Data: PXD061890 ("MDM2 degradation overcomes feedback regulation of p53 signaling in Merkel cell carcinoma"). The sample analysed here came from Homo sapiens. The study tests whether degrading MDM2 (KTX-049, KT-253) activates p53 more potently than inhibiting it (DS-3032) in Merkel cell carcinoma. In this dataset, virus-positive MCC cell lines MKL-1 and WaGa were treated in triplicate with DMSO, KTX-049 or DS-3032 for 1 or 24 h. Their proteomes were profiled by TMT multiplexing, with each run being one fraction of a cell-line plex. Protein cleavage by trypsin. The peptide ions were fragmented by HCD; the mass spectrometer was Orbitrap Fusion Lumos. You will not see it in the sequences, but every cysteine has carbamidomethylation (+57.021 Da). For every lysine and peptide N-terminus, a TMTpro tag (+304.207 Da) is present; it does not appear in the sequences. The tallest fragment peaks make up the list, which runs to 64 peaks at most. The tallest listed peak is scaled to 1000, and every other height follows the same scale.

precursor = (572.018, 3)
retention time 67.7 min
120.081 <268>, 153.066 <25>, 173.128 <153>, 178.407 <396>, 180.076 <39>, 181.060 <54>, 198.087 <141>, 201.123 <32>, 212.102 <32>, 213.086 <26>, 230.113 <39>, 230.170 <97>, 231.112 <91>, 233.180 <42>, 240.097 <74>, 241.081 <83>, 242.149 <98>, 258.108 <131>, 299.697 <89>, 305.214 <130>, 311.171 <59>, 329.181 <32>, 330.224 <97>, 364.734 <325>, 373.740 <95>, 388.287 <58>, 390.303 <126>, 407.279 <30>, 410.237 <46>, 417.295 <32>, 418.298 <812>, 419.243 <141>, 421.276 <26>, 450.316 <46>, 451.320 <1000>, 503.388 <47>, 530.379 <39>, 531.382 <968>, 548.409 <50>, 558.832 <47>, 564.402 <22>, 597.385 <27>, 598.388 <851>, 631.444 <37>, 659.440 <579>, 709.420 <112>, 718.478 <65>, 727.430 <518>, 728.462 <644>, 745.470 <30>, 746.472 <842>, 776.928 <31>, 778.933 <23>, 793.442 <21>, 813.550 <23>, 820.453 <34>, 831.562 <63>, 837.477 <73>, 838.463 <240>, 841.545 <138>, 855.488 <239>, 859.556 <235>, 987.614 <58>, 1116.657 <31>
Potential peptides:
  LIQSLQEFK (confidence 0.99)
Chemical formula: C67[13C]14H134N14[15N]4O21
Calculated monoisotopic mass: 1713.0322 Da
Matched intensity: 81%
Backbone bonds with an ion: 8 of 8
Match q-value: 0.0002
Neutral mass: 1713.032 Da
Residues whose order the peaks leave open: none
Peak labels: 451.320 [y1] | 598.388 [y2] | 299.697 [y2^2] | 727.430 [y3] | 855.488 [y4] | 418.298 [b1] | 531.382 [b2] | 659.440 [b3] | 746.472 [b4] | 859.556 [b5] | 987.614 [b6] | 1116.657 [b7] | 709.420 [y3-H2O] | 837.477 [y4-H2O] | 838.463 [y4-NH3] | 419.243 [y4-H2O^2] | 728.462 [b4-H2O] | 841.545 [b5-H2O] | 390.303 [a1] | 503.388 [a2] | 631.444 [a3] | 718.478 [a4] | 831.562 [a5] | 173.128 [internal SL-CO] | 201.123 [internal SL] | 230.113 [internal QE-CO] | 240.097 [internal QE-H2O] | 242.149 [internal IQ] | 258.108 [internal QE] | 311.171 [internal IQS-H2O] | 329.181 [internal IQS] | 120.081 [F immonium] | 305.214 [whole tag]